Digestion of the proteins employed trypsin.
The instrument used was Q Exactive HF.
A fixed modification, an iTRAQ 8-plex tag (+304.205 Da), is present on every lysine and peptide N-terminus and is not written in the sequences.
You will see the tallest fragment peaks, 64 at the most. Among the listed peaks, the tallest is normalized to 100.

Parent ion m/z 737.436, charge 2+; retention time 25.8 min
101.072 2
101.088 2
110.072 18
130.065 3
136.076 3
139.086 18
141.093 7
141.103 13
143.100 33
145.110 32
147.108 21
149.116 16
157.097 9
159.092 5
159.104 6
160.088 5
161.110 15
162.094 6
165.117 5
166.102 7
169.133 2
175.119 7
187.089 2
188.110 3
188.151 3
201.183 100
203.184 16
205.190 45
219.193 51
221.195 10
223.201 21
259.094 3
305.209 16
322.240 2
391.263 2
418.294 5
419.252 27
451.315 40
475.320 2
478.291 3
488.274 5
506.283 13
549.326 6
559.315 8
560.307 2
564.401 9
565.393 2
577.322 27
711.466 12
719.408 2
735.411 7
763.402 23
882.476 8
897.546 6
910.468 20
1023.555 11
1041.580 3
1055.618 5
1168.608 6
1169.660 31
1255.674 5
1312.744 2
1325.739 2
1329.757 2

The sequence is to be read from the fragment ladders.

Precursor (2+) at m/z 737.436: neutral mass 1472.857 Da.

The y series goes from the C-terminus, and its starting value is water plus a proton (19.018):
y1 451.315: +432.297 = K(+304.21)
y2 564.401: +113.086 = L/I
y3 711.466: +147.065 = F
y4 897.546: +186.080 = W
y6 1055.618: +158.072 = a gap that fits A + S, or G + T (order open)
Intact peptide (MH+) less the final y ion: 418.25 = N with the terminal +304.21

b ladder as read from the N-terminus, with a proton (1.007) as the base:
b1 419.252: +418.245 = N with the terminal +304.21
b2 506.283: +87.031 = S
b3 577.322: +71.039 = A
b4 763.402: +186.080 = W
b5 910.468: +147.066 = F
b6 1023.555: +113.087 = L/I
The gap from the last b ion to the whole peptide (MH+, less water) is 432.30, which corresponds to K(+304.21)

It matches NSAWFLK, which is 1472.860 Da by calculation. Caveat: nothing in these steps tells L from I.

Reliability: high
Explained peaks:
immonium W 159.092
tag ion 305.209
a(1)+ 391.263
b(1)+ 419.252
y(1)+ 451.315
a(2)+ 478.291
b(2)-H2O+ 488.274
b(2)+ 506.283
a(3)+ 549.326
b(3)-H2O+ 559.315
y(2)+ 564.401
b(3)+ 577.322
y(3)+ 711.466
b(4)+ 763.402
a(5)+ 882.476
y(4)+ 897.546
b(5)+ 910.468
b(6)+ 1023.555
y(6)+ 1055.618